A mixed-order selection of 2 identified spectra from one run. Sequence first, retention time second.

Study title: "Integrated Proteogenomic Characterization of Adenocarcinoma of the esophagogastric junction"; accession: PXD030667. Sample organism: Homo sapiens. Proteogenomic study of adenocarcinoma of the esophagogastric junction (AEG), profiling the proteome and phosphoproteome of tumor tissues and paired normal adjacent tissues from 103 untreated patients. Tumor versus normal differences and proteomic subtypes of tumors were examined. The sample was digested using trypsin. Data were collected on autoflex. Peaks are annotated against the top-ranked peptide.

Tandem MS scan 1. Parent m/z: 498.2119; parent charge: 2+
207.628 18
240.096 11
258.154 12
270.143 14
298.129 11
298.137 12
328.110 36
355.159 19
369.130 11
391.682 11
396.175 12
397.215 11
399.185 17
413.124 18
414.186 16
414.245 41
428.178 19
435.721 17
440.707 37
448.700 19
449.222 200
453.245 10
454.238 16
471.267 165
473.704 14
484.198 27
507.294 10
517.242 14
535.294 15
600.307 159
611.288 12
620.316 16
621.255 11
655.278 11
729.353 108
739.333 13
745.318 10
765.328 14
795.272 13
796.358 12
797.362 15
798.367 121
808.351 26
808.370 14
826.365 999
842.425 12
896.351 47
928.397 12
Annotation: 207.628 [y(4)++] | 298.137 [b(3)-H3PO4+] | 355.159 [internal EGPA] | 397.215 [y(4)-NH3+] | 414.245 [y(4)+] | 449.222 [prec-H3PO4++] | 454.238 [y(5)-NH3+] | 471.267 [y(5)+] | 484.198 [b(5)-H3PO4+] | 600.307 [y(6)+] | 729.353 [y(7)+] | 798.367 [y(8)-H3PO4+] | 896.351 [y(8)+]
Candidates, best first:
* VS(ph)EEGPAAR [99%]
RT: 13.4 min

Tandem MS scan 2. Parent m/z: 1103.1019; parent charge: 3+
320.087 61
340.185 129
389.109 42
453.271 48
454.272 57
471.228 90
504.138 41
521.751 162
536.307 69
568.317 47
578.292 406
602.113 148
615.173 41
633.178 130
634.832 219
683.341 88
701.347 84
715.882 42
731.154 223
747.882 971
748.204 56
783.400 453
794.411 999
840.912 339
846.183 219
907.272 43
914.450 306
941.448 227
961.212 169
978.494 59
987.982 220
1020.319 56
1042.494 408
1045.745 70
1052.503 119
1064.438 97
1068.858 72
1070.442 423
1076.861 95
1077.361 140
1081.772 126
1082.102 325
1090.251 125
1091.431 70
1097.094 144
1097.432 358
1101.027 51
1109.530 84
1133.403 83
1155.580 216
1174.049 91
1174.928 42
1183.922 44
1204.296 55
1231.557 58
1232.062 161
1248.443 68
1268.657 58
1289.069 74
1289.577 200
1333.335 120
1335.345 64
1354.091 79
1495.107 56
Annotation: 320.087 [b(3)+] | 340.185 [internal PEI] | 389.109 [b(4)-H3PO4+] | 453.271 [internal PEII] | 454.272 [y(4)+] | 471.228 [y(8)++] | 504.138 [b(5)-H3PO4+] | 521.751 [y(9)++] | 568.317 [y(5)+] | 578.292 [y(10)++] | 602.113 [b(5)+] | 633.178 [b(6)-H3PO4+] | 634.832 [y(11)++] | 701.347 [internal PEIITM(ox)] | 715.882 [y(13)-CH4SO++] | 731.154 [b(6)+] | 747.882 [y(13)++] | 748.204 [b(7)-H3PO4+] | 783.400 [y(14)++] | 794.411 [y(7)+] | 840.912 [y(15)++] | 846.183 [b(7)+] | 914.450 [y(16)++] | 941.448 [y(8)+] | 961.212 [b(8)+] | 978.494 [y(9)-CH4SO+] | 987.982 [y(17)++] | 1042.494 [y(9)+] | 1045.745 [y(26)+++] | 1052.503 [y(18)++] | 1070.442 [prec-H3PO4+++] | 1081.772 [prec-CH4SO+++] | 1082.102 [prec-CH4SO+++ isotope] | 1090.251 [b(9)+] | 1097.094 [prec-H2O+++] | 1097.432 [prec-NH3+++] | 1109.530 [y(19)++] | 1155.580 [y(10)+] | 1174.049 [y(20)++] | 1204.296 [b(10)+] | 1231.557 [y(21)++] | 1232.062 [y(21)++ isotope] | 1268.657 [y(11)+] | 1289.069 [y(22)++] | 1289.577 [y(22)++ isotope] | 1333.335 [b(11)+]
Candidates, best first:
* GDM(ox)S(ph)DEDDENEFFDAPEIITM(ox)PENLGHK [99%]
RT: 55.8 min